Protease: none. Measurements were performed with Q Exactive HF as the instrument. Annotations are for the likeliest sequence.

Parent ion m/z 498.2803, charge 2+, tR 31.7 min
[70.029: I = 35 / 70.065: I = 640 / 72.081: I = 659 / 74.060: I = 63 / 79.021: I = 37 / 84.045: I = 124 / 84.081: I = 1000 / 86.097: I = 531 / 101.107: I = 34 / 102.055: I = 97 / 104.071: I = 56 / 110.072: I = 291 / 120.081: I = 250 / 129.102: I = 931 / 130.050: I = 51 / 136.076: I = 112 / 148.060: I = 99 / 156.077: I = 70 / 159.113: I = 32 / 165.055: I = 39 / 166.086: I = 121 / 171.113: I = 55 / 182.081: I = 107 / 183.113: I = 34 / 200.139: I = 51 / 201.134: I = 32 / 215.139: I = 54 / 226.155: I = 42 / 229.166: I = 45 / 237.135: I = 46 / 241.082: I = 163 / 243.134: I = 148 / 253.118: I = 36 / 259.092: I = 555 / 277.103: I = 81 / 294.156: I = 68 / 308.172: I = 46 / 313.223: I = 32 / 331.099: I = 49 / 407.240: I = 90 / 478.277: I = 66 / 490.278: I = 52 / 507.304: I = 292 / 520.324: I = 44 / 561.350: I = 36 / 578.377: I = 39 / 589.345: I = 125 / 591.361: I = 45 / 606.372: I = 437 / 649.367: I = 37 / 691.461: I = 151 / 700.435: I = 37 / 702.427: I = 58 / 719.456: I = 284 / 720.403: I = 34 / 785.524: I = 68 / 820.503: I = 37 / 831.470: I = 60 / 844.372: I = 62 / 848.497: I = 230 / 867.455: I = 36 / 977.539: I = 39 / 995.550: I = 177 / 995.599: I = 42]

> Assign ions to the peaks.
148.06 y1 +E; 277.10 y2 +E; 867.46 y8; 200.14 b2 +KA; 313.22 b3 +I; 507.30 b5 +GH; 606.37 b6 +V; 719.46 b7 +I; 848.50 b8 +E; 130.05 y1-H2O; 259.09 y2-H2O; 183.11 b2-NH3; 490.28 b5-NH3; 589.35 b6-NH3; 702.43 b7-NH3; 831.47 b8-NH3; 101.11 a1; 578.38 a6; 691.46 a7; 820.50 a8; 995.55 p; 171.11 int. IG; 215.14 int. IE-CO; 237.14 int. HV; 243.13 int. IE; 294.16 int. GHV; 308.17 int. IGH; 407.24 int. IGHV; 72.08 V immonium; 84.05 E-H2O immonium; 84.08 K-NH3 immonium; 86.10 L/I immonium; 102.06 E immonium; 110.07 H immonium

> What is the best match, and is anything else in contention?
1) KAIGHVIEE | 99%

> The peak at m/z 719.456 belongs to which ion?
m/z 719.456 is b7: the first 7 residues (KAIGHVI), charge 1+.